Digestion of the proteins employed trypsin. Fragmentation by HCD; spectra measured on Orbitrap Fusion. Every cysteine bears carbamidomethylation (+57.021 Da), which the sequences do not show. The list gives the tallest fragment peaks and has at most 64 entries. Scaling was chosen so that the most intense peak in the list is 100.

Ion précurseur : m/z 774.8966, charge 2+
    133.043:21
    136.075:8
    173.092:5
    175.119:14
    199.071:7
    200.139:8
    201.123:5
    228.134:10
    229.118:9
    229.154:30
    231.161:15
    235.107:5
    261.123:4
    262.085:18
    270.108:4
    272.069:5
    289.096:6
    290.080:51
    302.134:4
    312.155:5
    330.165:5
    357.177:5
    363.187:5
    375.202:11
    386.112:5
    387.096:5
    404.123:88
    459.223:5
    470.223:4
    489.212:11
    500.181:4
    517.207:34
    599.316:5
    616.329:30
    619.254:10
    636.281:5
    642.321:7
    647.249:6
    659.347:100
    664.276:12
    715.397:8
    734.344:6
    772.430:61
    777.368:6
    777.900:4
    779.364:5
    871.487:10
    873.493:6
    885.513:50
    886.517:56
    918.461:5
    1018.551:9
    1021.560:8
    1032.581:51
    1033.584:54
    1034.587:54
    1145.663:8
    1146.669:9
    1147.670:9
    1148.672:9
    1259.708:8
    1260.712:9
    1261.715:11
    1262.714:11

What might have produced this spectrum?
1) CENLFILPASQTR [99%]

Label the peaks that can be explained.
659.347 y6
404.123 b3
772.430 y7
886.517 y8 iso1
1034.587 y9 iso2
1033.584 y9 iso1
290.080 b2
1032.581 y9
885.513 y8
517.207 b4
133.043 a1
262.085 a2
175.119 y1
664.276 b5
1262.714 y11 iso3
375.202 int(NLF)
1261.715 y11 iso2
489.212 a4
228.134 int(NL)
1148.672 y10 iso3
1147.670 y10 iso2
1260.712 y11 iso1
1146.669 y10 iso1
1145.663 y10
200.139 int(NL-CO)
1259.708 y11
642.321 y6-NH3
647.249 b5-NH3
357.177 int(ENL)
272.069 b2-H2O
636.281 a5
386.112 b3-H2O
387.096 b3-NH3
500.181 b4-NH3
Likely also present: LDTAEFGVVPGVTDK, 2+, precursor 774.40. Ions: b2 229.118, b3 330.165, y3 363.187, y6 616.329, y7 715.397, y9 871.487, y10 1018.551